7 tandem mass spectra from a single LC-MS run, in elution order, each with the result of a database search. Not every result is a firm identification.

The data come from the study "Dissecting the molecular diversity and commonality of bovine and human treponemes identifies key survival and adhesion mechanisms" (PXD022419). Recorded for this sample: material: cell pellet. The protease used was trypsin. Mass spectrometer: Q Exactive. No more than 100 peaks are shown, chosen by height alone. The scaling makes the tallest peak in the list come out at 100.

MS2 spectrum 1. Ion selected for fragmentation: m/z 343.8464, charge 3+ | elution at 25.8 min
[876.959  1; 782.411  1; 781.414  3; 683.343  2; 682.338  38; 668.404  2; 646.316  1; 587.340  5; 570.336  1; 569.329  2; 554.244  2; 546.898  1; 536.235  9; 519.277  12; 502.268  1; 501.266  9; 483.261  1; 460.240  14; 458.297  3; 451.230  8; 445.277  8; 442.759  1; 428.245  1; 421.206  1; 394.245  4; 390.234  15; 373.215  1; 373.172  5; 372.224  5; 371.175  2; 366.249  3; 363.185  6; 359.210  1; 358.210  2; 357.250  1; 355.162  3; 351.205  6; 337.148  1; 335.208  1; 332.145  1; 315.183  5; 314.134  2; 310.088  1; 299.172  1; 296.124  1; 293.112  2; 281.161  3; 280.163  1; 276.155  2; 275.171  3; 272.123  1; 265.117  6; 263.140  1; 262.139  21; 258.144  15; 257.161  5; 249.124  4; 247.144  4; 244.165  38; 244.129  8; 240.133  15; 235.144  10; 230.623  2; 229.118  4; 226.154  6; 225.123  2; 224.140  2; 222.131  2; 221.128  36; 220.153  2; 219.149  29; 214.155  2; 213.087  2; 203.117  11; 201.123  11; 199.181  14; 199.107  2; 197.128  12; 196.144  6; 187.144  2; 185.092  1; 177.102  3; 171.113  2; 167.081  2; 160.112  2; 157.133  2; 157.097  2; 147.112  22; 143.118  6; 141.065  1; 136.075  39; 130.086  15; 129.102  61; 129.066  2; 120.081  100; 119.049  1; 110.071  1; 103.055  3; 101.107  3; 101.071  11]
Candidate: TFVYEKDK
Est. probability: 0.99
PTMs: none
Order taken from the database: T1-F2
Explained peaks:
101.107  imm K
120.081  imm F
129.102  y1-18
130.086  y1-17
136.075  imm Y
147.112  y1
219.149  int FV-28
220.153  int FV-28+i
221.128  a2
222.131  a2+i
235.144  int VY-28
240.133  int EK-18
244.129  y2-18
247.144  int FV
249.124  b2
258.144  int EK
262.139  y2
263.140  int VY
265.117  int YE-28
293.112  int YE
355.162  int EKD-18
372.224  y3-18
373.172  int EKD
390.234  y3
421.206  int YEK
501.266  y4-18
502.268  y4-18+i
519.277  y4
536.235  int YEKD
682.338  y5
683.343  y5+i
781.414  y6
782.411  y6+i

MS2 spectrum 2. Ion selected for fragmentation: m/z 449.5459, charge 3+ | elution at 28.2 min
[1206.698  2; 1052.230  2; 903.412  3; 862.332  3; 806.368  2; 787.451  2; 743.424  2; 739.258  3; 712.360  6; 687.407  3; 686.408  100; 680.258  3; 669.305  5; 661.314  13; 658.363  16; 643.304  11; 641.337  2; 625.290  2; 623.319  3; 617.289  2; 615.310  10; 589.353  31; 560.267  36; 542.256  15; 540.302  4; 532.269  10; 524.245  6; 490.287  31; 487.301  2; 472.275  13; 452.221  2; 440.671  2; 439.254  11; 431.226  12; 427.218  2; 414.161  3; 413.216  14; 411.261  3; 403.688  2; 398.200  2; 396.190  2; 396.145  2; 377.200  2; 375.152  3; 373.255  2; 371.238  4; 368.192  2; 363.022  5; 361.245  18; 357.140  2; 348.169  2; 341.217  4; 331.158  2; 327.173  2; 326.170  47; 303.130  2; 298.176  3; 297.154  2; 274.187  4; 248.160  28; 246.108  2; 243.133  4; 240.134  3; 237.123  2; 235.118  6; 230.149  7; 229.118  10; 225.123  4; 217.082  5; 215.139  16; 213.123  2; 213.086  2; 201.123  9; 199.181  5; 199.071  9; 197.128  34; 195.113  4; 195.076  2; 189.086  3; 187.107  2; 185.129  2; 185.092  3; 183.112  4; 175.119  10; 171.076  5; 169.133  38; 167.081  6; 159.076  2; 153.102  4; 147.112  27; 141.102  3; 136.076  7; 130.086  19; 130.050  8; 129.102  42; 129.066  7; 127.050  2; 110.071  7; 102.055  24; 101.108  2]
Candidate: TDLNPHYETEK
Est. probability: 0.80
Could also be: TDLNPHYEETK (prob. 0.10)
These differ by one swap of neighbours.
Explained peaks, taking the likeliest candidate:
101.108  imm K
102.055  imm E
110.071  imm H
129.102  y1-18
130.086  y1-17
136.076  imm Y
147.112  y1
189.086  a2
199.071  b2-18
217.082  b2
377.200  y3
403.688  y6(2+)
452.221  y7(2+)
524.245  b5-17
669.305  y5
806.368  y6
903.412  y7
Likely co-fragmented peptide: KGTGSETPVELTK, charge 3, m/z 449.58; its peaks: y2 248.160, y3 361.245, b5 431.226, y4 490.287, b6 560.267, y5 589.353, b7 661.314, y6 686.408, y7 787.451

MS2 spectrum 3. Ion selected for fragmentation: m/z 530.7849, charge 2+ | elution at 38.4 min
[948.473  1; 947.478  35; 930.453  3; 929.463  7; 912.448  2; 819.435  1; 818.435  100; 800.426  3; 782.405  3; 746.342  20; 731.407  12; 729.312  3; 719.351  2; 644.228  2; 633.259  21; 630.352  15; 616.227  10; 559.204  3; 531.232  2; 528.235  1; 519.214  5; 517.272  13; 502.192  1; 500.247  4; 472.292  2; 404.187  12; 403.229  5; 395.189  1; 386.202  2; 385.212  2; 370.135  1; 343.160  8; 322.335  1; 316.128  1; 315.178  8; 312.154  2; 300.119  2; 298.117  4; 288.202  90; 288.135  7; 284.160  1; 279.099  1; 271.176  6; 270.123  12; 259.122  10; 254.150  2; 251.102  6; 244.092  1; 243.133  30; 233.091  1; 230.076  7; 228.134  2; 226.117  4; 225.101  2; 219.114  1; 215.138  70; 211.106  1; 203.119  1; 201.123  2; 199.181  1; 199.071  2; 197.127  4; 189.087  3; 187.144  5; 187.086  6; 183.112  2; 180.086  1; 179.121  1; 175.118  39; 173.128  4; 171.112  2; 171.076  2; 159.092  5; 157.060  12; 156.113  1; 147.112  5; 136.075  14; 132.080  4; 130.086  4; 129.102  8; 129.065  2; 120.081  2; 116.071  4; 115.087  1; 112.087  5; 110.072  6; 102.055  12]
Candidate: IESTINDLR
Est. probability: 0.99
PTMs: none
Order taken from the database: none
Explained peaks:
102.055  imm E
112.087  imm R-17
171.076  int ST-18
175.118  y1
189.087  int ST
215.138  a2
228.134  int IN
230.076  int ND
243.133  b2
271.176  y2-17
288.202  y2
312.154  b3-18
343.160  int IND
386.202  y3-17
403.229  y3
500.247  y4-17
517.272  y4
630.352  y5
731.407  y6
800.426  y7-18
818.435  y7
819.435  y7+i
929.463  y8-18
930.453  y8-17
947.478  y8
948.473  y8+i

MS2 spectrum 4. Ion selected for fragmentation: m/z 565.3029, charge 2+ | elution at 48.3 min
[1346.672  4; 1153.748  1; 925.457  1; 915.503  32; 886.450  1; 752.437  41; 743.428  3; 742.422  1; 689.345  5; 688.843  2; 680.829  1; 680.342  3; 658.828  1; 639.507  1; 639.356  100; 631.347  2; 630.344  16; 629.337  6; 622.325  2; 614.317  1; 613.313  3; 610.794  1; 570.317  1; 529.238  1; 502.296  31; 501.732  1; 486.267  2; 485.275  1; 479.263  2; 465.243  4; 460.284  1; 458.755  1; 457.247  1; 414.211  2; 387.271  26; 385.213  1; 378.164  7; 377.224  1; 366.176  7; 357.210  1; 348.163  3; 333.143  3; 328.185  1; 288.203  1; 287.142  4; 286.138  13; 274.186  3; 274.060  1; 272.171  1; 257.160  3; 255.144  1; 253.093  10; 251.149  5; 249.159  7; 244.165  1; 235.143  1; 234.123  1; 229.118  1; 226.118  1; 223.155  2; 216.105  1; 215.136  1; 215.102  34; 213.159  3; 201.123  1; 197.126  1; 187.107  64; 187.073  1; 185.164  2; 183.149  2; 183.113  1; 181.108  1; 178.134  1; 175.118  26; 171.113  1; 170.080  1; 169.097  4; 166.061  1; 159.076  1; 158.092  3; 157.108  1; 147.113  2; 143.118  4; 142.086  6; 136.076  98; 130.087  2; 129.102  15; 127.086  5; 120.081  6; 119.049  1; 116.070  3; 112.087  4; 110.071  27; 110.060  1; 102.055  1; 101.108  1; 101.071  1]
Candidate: DVYLHDLVR
Est. probability: 0.99
PTMs: none
Order taken from the database: D1-V2
Explained peaks:
110.071  imm H
112.087  imm R-17
136.076  imm Y
157.108  y1-18
158.092  y1-17
175.118  y1
185.164  int LV-28
187.107  a2
201.123  int DL-28
213.159  int LV
215.102  b2
216.105  b2+i
223.155  int LH-28
229.118  int DL
251.149  int LH
253.093  int HD
257.160  y2-17
274.186  y2
328.185  int DLV
366.176  int LHD
378.164  b3
387.271  y3
414.211  int YLH
465.243  int HDLV
479.263  int LHDL
485.275  y4-17
502.296  y4
529.238  int YLHD
622.325  y5-17
639.356  y5
752.437  y6
915.503  y7

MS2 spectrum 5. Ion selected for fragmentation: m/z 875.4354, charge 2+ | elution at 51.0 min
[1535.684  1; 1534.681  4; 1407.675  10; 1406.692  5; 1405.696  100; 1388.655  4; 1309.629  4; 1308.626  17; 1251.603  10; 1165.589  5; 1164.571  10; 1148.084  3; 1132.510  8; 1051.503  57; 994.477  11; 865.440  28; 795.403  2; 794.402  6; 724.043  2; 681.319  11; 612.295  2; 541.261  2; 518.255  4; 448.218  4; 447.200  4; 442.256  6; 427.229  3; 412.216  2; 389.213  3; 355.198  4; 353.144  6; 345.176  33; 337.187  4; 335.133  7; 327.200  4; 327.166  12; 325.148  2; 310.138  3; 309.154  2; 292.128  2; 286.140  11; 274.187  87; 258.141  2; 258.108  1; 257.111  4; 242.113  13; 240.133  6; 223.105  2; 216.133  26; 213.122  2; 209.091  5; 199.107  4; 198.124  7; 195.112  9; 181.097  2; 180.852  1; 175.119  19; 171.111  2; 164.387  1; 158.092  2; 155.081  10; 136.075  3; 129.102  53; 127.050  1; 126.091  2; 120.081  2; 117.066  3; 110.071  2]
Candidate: SKEPGSLGEALYEDVR
Est. probability: 0.99
PTMs: none
Order taken from the database: S1-K2, P4-L7
Explained peaks:
136.075  imm Y
155.081  int PG
158.092  y1-17
171.111  int LG
175.119  y1
198.124  b2-18
199.107  b2-17
216.133  b2
242.113  int PGS
258.108  int GEA
274.187  y2
327.166  b3-18
337.187  int KEP-18
345.176  b3
355.198  int KEP
389.213  y3
412.216  int KEPG
518.255  y4
541.261  int PGSLGE
681.319  y5
794.402  y6
795.403  y6+i
865.440  y7
994.477  y8
1051.503  y9
1388.655  y13-17
1405.696  y13
1406.692  y13+i

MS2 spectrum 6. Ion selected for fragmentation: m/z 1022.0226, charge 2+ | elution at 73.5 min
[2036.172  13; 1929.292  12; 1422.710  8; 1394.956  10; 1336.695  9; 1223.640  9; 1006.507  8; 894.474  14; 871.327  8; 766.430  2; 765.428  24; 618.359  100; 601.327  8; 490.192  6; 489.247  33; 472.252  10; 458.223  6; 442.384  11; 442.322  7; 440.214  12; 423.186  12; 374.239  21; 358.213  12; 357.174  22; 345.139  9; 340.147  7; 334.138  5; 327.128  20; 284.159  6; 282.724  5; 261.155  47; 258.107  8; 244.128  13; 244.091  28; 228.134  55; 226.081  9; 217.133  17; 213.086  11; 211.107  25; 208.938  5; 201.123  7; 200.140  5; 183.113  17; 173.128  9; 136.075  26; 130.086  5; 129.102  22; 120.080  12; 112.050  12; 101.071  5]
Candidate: LNETYSLTVQEFPFLNK
Est. probability: 0.99
PTMs: none
Order taken from the database: L1-N2, Y5-Q10, P13-F14, N16-K17
Explained peaks:
101.071  imm Q
120.080  imm F
129.102  y1-18
130.086  y1-17
136.075  imm Y
173.128  int SL-28
183.113  int SL-18
200.140  a2
201.123  int SL
211.107  b2-17
226.081  int NE-18
228.134  b2
244.091  int NE
244.128  y2-17
258.107  int QE
261.155  y2
327.128  int NET-18
340.147  b3-17
345.139  int NET
357.174  b3
358.213  int PFL
374.239  y3
440.214  b4-18
458.223  b4
472.252  int PFLN
618.359  y5
765.428  y6
766.430  y6+i
894.474  y7

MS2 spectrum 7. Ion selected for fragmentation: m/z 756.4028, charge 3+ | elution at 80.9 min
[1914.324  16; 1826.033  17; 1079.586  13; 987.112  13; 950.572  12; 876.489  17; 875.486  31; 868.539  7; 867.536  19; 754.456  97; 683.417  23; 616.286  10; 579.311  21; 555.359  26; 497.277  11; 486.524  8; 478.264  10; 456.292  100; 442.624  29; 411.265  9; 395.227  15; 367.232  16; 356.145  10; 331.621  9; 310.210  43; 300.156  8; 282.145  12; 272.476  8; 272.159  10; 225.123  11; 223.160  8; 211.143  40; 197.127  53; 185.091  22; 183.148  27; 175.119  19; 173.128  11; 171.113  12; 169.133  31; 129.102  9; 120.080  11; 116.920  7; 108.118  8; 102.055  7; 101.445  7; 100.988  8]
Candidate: (-17.03)-QLGLTTPTTLDEM(+15.99)IAQVPAIR
Est. probability: 0.90
PTMs: cyclisation to pyroglutamate on the N-terminus and oxidation on M13
Order taken from the database: Q1-L2, T5-M13, P18-I20
Explained peaks:
102.055  imm E
171.113  int LG
175.119  y1
197.127  a2
225.123  b2
272.159  int GLT
282.145  b3
300.156  int TTP
367.232  a4
395.227  b4
456.292  y4
478.264  b5-18
555.359  y5
579.311  b6-18
683.417  y6
754.456  y7
867.536  y8
868.539  y8+i
950.572  y9-64